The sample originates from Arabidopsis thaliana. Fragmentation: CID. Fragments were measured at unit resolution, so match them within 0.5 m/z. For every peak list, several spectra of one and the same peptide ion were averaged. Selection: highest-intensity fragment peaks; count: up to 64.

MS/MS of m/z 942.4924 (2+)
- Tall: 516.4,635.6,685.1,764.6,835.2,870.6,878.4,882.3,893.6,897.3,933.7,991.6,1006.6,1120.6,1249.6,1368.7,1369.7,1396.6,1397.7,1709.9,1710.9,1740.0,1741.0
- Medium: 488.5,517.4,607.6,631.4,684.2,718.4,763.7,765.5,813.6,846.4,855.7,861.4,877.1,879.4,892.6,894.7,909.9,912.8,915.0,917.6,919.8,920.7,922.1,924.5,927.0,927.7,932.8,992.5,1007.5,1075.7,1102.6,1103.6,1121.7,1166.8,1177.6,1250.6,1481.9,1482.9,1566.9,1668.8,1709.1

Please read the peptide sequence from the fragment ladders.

Precursor neutral mass is 1882.970 Da (m/z 942.4924, charge state 2+).

The y series goes from the C-terminus, and its starting value is water plus a proton (19.018):
y 516.4: +497.4 = a gap of unknown composition
y 631.4: +115.0 = D
y 718.4: +87.0 = S
y 878.4: +160.0 = perhaps C + G (order unknown)
y 991.6: +113.2 = L/I
y 1120.6: +129.0 = E
y 1249.6: +129.0 = E
y 1396.6: +147.0 = F
y 1668.8: +272.2 = K(+144.10)
Remainder from the last y ion to MH+: 215.2 = A with the terminal +144.10

b ladder, read from the N-terminal end, beginning with a proton (1.007):
b2 488.5: +487.5 = perhaps A + K(+144.10), after taking off the terminal +144.10 (order unknown)
b3 635.6: +147.1 = F
b4 764.6: +129.0 = E
b5 893.6: +129.0 = E
b6 1006.6: +113.0 = L/I
b 1166.8: +160.2 = perhaps C + G (order unknown)
b 1368.7: +201.9 = perhaps A + M, or C + V, or D + S, or T + T (order unknown)
b 1481.9: +113.2 = L/I
b 1709.9: +228.0 = perhaps D + L/I, or E + V, or M + P, or N + N (order unknown)
Delta (MH+ - H2O - last b): 156.1 = R

From these steps alone: (itraq4)-AK(itraq4)FEEL[160.2]SDL[228.0]R. Leu and Ile weigh the same, so both are written L.

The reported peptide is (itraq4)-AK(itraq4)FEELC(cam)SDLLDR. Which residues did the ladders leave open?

160.2 = C(cam) (calculated 160.031)
228.0 = LD (calculated 228.111)
Total: 1882.970 Da calculated, 1882.970 Da from the precursor.

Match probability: 0.99
Explained peaks:
488.5	b2
516.4	y4
517.4	y4 M+1
607.6	a3
631.4	y5
635.6	b3
685.1	b9++
718.4	y6
764.6	b4
765.5	b4 M+1
835.2	y12++
855.7	b12++
861.4	y7-NH3
878.4	y7
879.4	y7 M+1
893.6	b5
894.7	b5 M+1
933.7	p-H2O++
991.6	y8
992.5	y8 M+1
1006.6	b6
1007.5	b6 M+1
1102.6	y9-H2O
1120.6	y9
1121.7	y9 M+1
1166.8	b7
1249.6	y10
1250.6	y10 M+1
1368.7	b9
1369.7	b9 M+1
1396.6	y11
1397.7	y11 M+1
1481.9	b10
1566.9	a11
1668.8	y12
1709.9	b12
1710.9	b12 M+1